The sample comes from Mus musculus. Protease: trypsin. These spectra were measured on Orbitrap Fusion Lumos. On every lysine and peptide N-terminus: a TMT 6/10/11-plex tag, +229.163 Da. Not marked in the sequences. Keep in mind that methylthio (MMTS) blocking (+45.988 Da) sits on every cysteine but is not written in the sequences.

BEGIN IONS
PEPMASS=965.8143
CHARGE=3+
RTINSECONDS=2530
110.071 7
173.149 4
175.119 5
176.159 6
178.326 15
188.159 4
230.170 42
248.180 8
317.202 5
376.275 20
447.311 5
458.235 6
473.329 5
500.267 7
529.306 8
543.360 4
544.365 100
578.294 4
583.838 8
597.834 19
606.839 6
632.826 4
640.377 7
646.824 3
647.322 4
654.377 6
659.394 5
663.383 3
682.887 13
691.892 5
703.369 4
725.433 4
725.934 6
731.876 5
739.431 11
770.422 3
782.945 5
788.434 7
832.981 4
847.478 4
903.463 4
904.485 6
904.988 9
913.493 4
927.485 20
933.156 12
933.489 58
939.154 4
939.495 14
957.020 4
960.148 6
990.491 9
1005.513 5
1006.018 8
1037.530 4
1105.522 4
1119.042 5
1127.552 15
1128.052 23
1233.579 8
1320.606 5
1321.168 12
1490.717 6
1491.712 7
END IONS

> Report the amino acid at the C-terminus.
That is lysine (K).

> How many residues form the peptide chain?
21 amino acid residues.

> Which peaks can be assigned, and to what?
y1 (376.275), y2 (447.311), y3 (544.365), y4 (659.394), y5 (788.434), y6 (903.463), y7 (990.491), y8 (1105.522), y10 (1233.579), y11 (1320.606), y13 (1490.717), b1 (317.202), b6^2 (578.294), b7^2 (646.824), b8^2 (703.369), b9^2 (731.876), y5-H2O (770.422), b3-H3PO4 (500.267), b6-H3PO4^2 (529.306), b7-H3PO4^2 (597.834), b8-H3PO4^2 (654.377), b9-H3PO4^2 (682.887), b10-H3PO4^2 (739.431), b11-H3PO4^2 (782.945), b14-H3PO4^2 (904.485), b16-H3PO4^2 (1005.513), b18-H3PO4^2 (1127.552), precursor-H3PO4^3 (933.156), precursor-NH3^3 (960.148), H immonium (110.071), whole tag (230.170), b7^2 isotope (647.322), b14-H3PO4^2 isotope (904.988), b16-H3PO4^2 isotope (1006.018), b18-H3PO4^2 isotope (1128.052), y13 isotope (1491.712)

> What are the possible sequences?
SNS[+79.9663]KAEHLGLSGADSDEDPAK, 90%; else S[+79.9663]NSKAEHLGLSGADSDEDPAK, 5%
The fragments leave the site open.

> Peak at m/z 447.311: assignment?
Ion y2 is the peak at m/z 447.311: the last 2 residues (AK), charge 1+.

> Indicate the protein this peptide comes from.
Protein cordon-bleu (Cobl, Q5NBX1), residues 258 to 278.

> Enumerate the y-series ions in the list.
y1, y2, y3, y4, y5, y6, y7, y8, y10, y11 and y13.